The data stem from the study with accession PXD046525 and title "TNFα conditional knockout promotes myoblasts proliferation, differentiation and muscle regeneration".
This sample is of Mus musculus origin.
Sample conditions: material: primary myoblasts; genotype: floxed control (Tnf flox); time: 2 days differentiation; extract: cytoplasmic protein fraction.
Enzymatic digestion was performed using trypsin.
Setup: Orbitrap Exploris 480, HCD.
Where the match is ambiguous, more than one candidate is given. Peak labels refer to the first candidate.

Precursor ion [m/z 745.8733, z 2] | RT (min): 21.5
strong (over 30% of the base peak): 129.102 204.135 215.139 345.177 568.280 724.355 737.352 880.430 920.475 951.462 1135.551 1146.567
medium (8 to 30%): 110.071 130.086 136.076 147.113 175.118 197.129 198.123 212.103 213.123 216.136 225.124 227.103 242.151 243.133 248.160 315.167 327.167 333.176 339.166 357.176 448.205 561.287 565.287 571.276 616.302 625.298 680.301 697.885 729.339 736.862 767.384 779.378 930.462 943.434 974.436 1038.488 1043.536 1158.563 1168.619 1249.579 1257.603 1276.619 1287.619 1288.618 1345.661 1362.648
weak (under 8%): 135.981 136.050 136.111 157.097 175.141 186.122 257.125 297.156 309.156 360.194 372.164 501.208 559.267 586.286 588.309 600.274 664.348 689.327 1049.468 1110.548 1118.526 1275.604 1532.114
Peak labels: 147.11 (y1), 204.14 (y2), 333.18 (y3), 448.21 (y4), 561.29 (y5), 724.36 (y6), 920.48 (y8), 1146.57 (y10), 1275.60 (y11), 1362.65 (y12), 216.14 (b2), 345.18 (b3), 571.28 (b5), 767.38 (b7), 930.46 (b8), 1043.54 (b9), 1158.56 (b10), 1287.62 (b11), 129.10 (y1-18), 130.09 (y1-17), 315.17 (y3-18), 1257.60 (y11-18), 198.12 (b2-18), 327.17 (b3-18), 736.86 (prec-18^2), 737.35 (prec-17^2), 197.13 (int. PV), 227.10 (int. EP), 360.19 (int. PVY), 586.29 (int. PEPVY), 588.31 (int. PVYID), 136.08 (Y immonium)
Possible sequences:
1. KSEPEPVYIDEGK | confident
Mods: none | Chemical formula: C66H103N15O24 | Theoretical neutral mass: 1489.7300 Da | Precursor error: +1.3 ppm | Share of listed intensity explained: 53% | Bond coverage: 10 of 12 | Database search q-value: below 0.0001 | Protein: Signal transducing adapter molecule 2 (Stam2, O88811) | Residues: 284-296 | Neutral mass: 1489.732 Da